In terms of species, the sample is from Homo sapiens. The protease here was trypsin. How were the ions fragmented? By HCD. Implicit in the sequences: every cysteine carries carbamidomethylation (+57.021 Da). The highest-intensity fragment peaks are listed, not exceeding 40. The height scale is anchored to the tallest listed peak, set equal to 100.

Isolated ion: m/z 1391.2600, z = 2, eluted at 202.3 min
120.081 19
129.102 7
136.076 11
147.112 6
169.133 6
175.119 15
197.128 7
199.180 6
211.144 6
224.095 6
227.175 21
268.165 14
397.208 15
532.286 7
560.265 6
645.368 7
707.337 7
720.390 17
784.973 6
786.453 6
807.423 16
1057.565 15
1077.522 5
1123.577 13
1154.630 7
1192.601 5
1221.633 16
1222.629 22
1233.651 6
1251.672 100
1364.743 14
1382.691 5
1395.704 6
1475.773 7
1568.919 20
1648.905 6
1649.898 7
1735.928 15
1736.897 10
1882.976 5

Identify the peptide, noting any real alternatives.
LLLPVAEYFSGVQLPPHLSPFVTEK
Confidence: firm, 99%

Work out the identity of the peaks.
- 120.081: F immonium
- 129.102: y1-H2O
- 136.076: Y immonium
- 147.112: y1
- 169.133: int PV-CO
- 197.128: int PV
- 199.180: a2
- 211.144: int LP
- 227.175: b2
- 268.165: int PVA
- 397.208: int PVAE
- 532.286: int PPHLS
- 707.337: int PVAEYF
- 720.390: y6
- 807.423: y7
- 1057.565: y9
- 1123.577: y20²⁺
- 1154.630: y10
- 1221.633: y22²⁺
- 1233.651: y11-H2O
- 1251.672: y11
- 1364.743: y12
- 1475.773: y13-NH3
- 1648.905: y15
- 1649.898: y15+i
- 1735.928: y16

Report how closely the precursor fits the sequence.
Computed m/z 1391.2649, giving -3.5 ppm error.

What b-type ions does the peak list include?
b2.